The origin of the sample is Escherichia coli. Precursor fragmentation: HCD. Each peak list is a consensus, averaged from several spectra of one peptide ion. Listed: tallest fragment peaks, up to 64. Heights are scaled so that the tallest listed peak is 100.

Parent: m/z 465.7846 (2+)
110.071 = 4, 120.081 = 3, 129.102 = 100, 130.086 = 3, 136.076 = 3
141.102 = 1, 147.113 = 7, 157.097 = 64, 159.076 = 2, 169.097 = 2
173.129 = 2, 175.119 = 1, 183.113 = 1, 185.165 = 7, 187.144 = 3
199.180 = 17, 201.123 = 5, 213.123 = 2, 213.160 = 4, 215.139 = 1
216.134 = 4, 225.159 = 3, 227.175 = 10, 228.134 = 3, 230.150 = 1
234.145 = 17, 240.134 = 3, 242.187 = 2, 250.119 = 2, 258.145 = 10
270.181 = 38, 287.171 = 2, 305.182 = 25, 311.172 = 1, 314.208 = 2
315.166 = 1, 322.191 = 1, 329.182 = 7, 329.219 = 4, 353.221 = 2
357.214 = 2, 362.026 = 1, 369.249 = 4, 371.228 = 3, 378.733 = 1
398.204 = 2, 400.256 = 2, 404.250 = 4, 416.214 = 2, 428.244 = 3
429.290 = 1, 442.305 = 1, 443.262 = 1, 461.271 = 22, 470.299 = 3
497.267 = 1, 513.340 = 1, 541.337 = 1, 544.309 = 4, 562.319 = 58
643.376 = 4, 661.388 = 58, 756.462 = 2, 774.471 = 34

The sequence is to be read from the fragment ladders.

Precursor at m/z 465.7846 and 2+, hence neutral mass 929.555 Da.

y ions read from the C-terminal end; the starting point is water plus a proton (19.018):
y1 147.113: +128.095 = K
y2 234.145: +87.032 = S
y3 305.182: +71.037 = A
y4 404.250: +99.068 = V
y5 461.271: +57.021 = G
y6 562.319: +101.048 = T
y7 661.388: +99.069 = V
y8 774.471: +113.083 = L/I
Interval from the last y ion to the full peptide (MH+): 156.09 = a gap consistent with R, or G + V

b-ion ladder, read starting at the N-terminus, from a single proton (1.007):
b(n) 157.097: +156.090 = a gap consistent with R, or G + V
b(n) 270.181: +113.084 = L/I
b(n) 369.249: +99.068 = V
b(n) 470.299: +101.050 = T

These steps get as far as <gap 156.090>LVTGVASK, leaving the gaps open. L stands for leucine or isoleucine, which have the same mass.

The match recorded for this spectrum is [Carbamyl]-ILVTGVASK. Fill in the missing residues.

[Carbamyl]-I weighs 156.090, for the gap of 156.090.
Calculated mass 929.555 Da; observed 929.555 Da.

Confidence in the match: 99%
Fragment annotation: 147.11 = y1 +K | 234.15 = y2 +S | 305.18 = y3 +A | 404.25 = y4 +V | 461.27 = y5 +G | 562.32 = y6 +T | 661.39 = y7 +V | 774.47 = y8 +L | 157.10 = b1 +[Carbamyl]-I | 270.18 = b2 +L | 369.25 = b3 +V | 470.30 = b4 +T | 130.09 = y1-NH3 | 216.13 = y2-H2O | 287.17 = y3-H2O | 443.26 = y5-H2O | 544.31 = y6-H2O | 643.38 = y7-H2O | 322.19 = y7-H2O^2 | 756.46 = y8-H2O | 378.73 = y8-H2O^2 | 129.10 = a1 | 242.19 = a2 | 442.31 = a4 | 159.08 = TG internal | 173.13 = VT-CO internal | 183.11 = VT-H2O internal | 185.17 = LV-CO internal | 201.12 = VT internal | 213.16 = LV internal | 228.13 = GVA internal | 240.13 = VTG-H2O internal | 258.15 = VTG internal | 314.21 = LVT internal | 315.17 = GVAS internal | 329.18 = TGVA internal | 357.21 = VTGV internal | 371.23 = LVTG internal